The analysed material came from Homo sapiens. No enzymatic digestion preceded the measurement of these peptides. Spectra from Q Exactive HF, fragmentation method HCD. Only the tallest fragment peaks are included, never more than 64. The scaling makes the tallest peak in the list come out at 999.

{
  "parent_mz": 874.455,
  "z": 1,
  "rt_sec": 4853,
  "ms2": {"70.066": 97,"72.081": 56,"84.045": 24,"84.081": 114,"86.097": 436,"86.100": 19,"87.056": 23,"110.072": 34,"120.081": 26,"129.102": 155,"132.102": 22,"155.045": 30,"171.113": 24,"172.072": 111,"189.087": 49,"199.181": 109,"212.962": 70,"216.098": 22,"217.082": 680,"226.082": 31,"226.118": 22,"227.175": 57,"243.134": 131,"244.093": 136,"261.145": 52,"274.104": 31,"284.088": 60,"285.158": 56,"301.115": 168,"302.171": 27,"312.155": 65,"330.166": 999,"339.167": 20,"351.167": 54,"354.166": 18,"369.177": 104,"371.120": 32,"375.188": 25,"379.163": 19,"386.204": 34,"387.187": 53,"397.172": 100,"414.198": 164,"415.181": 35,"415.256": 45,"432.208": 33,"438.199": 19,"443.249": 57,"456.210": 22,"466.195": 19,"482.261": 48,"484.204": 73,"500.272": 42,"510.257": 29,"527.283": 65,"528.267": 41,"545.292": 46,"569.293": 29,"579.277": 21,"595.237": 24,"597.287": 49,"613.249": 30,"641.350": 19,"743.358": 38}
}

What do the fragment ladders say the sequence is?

The precursor's neutral mass is 873.448 Da, given m/z 874.455 and charge 1+.

y ladder (C-terminus first), start = water + proton (19.018):
y1 132.102: +113.084 = L/I
y2 261.145: +129.043 = E
y3 375.188: +114.043 = N
y4 432.208: +57.020 = G
y5 545.292: +113.084 = L/I
Whole peptide (MH+) minus the last y ion: 329.16 = an unread stretch

The b series goes from the N-terminus, and its starting value is a proton (1.007):
b2 217.082: +216.075 = tentatively C + L/I, or D + T, or E + S, order unknown
b3 330.166: +113.084 = L/I
b4 443.249: +113.083 = L/I
b5 500.272: +57.023 = G
b7 743.358: +243.086 = tentatively D + Q, or E + N, or G + W, order unknown
Gap between the last b ion and the whole peptide (MH+, less water): 113.09 = L/I

Putting the steps together: [216.075]LLGNEL. This is not a full sequence. Mass does not tell L from I, so L stands for either.

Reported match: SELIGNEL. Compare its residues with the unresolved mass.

- SE: calculated 216.075, observed 216.075
Calculated mass 873.444 Da; observed 873.448 Da.

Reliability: 99%
Marked peaks: 330.166 = b3, 217.082 = b2, 86.097 = immonium L/I, 301.115 = int. GNE, 414.198 = y4-H2O, 244.093 = int. NE, 243.134 = y2-H2O, 172.072 = int. GN, 199.181 = int. LI-CO, 527.283 = y5-H2O, 443.249 = b4, 227.175 = int. LI, 285.158 = int. IGN, 261.145 = y2, 597.287 = b6-NH3, 189.087 = a2, 482.261 = b5-H2O, 545.292 = y5, 415.256 = a4, 500.272 = b5, 528.267 = y5-NH3, 743.358 = b7, 415.181 = y4-NH3, 432.208 = y4, 226.082 = int. NE-H2O, 302.171 = a3, 375.188 = y3, 84.045 = immonium E-H2O, 171.113 = int. IG, 87.056 = immonium N, 132.102 = y1, 216.098 = int. NE-CO, 641.350 = y6-NH3